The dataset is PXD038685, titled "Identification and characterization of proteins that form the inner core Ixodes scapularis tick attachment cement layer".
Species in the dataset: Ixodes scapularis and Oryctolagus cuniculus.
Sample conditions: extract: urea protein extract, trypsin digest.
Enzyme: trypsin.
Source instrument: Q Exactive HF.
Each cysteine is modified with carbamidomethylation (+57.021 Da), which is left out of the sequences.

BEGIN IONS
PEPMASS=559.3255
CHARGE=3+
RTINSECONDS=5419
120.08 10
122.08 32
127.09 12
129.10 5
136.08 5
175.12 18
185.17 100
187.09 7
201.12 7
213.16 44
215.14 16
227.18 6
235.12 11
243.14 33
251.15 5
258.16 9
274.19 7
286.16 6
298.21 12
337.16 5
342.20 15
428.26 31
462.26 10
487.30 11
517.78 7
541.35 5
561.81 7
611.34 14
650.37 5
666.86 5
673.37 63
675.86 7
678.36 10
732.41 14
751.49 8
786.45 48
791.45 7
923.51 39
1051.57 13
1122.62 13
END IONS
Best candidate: LVLEVAQHLGENVVR
Confidence in the match: very high
Alternatives: none in contention
Mods: none | Explained intensity: 73% | Backbone bonds with an ion: 11 of 14 | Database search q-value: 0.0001 | Source protein: ATP synthase subunit beta (IscW_ISCW012509, B7QE46) | Location: 130-144 | Measured neutral mass: 1674.955 Da
Explained peaks:
- y1, 175.12
- y2, 274.19
- y4, 487.30
- y6, 673.37
- y7, 786.45
- y8, 923.51
- y8^2, 462.26
- y9, 1051.57
- y10, 1122.62
- y10^2, 561.81
- y11^2, 611.34
- y12^2, 675.86
- y13^2, 732.41
- b2, 213.16
- y9-17^2, 517.78
- y12-18^2, 666.86
- a2, 185.17
- internal LE-28, 215.14
- internal LE, 243.14
- internal HL, 251.15
- internal AQH, 337.16
- internal VLE, 342.20